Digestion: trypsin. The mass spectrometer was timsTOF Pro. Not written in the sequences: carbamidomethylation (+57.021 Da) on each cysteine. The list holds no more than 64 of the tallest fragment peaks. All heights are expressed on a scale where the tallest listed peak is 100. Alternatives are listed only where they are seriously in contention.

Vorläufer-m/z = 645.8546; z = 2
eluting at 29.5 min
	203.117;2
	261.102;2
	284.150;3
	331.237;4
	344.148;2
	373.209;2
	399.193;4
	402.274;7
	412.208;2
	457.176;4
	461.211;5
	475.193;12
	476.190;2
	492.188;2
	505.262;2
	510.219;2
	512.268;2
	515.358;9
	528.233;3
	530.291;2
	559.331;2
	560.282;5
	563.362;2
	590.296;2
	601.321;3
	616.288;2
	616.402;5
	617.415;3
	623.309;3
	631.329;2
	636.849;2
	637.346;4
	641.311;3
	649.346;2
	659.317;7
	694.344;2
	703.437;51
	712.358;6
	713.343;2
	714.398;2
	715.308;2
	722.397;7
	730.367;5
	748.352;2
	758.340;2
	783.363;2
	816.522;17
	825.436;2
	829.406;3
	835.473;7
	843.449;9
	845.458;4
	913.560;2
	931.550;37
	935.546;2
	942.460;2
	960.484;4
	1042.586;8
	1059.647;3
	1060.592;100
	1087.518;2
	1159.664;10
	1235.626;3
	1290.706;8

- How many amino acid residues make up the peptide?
  The peptide is 12 residues long.

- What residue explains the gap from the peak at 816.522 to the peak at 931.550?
  The gap is 115.028, which matches aspartate (D), residue mass 115.027.

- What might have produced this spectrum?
  MVQ[Deamidated]DLSTIAIAK - very high

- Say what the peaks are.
  y10 = 1060.59; y7 = 703.44; y9 = 931.55; y8 = 816.52; b4 = 475.19; y11 = 1159.66; y5 = 515.36; y10-H2O = 1042.59; precursor = 1290.71; y4 = 402.27; y6 = 616.40; y3 = 331.24; b4-H2O = 457.18; precursor-NH3++ = 637.35; b9 = 960.48; b9-H2O = 942.46; b7-H2O = 758.34; internal VQ[Deamidated]D = 344.15; precursor-H2O++ = 636.85; internal STIA = 373.21

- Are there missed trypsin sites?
  No site was missed.

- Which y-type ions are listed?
  y3, y4, y5, y6, y7, y8, y9, y10 and y11.

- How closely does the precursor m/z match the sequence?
  Calc. m/z 645.8523, error +3.5 ppm.

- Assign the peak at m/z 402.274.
  At m/z 402.274: y4, corresponding to the last 4 residues (AIAK), charge 1+.